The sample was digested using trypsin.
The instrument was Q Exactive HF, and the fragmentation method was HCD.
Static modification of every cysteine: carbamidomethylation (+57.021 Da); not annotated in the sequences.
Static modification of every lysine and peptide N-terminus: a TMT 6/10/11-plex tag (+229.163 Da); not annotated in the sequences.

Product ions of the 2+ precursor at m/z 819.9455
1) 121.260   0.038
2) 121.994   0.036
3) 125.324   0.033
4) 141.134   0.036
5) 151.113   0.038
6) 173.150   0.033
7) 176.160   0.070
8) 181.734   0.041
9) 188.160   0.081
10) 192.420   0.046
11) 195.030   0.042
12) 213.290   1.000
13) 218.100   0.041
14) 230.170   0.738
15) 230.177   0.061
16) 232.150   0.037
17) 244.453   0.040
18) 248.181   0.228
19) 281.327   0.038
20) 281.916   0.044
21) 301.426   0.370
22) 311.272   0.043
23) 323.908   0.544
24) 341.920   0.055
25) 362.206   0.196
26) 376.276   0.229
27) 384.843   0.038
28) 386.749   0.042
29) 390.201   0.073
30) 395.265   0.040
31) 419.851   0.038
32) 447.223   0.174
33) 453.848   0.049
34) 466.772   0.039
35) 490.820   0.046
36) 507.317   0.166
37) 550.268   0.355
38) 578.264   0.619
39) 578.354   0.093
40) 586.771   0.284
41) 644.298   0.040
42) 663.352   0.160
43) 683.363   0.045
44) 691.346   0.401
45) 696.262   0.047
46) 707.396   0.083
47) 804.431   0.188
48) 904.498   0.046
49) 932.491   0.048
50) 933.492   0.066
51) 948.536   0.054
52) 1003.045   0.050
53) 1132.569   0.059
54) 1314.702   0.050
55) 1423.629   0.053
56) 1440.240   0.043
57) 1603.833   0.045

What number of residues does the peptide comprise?
Its length is 10 residues.

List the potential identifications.
1. CGMILQEAMK (prob. 99%)

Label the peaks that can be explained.
230.170 cleaved tag | 362.206 a1 | 376.276 y1 | 390.201 b1 | 447.223 b2 | 507.317 y2 | 550.268 a3 | 578.264 b3 | 578.354 y3 | 663.352 a4 | 691.346 b4 | 707.396 y4 | 804.431 b5 | 904.498 a6 | 932.491 b6 | 948.536 y6 | 1132.569 b8

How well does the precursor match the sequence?
The mass error is +3.4 ppm, as the calculated m/z is 819.9427.

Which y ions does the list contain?
y1, y2, y3, y4 and y6.

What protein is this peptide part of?
Phosphatidylinositol 4-kinase alpha (Pi4ka, E9Q3L2), residues 1064 to 1073.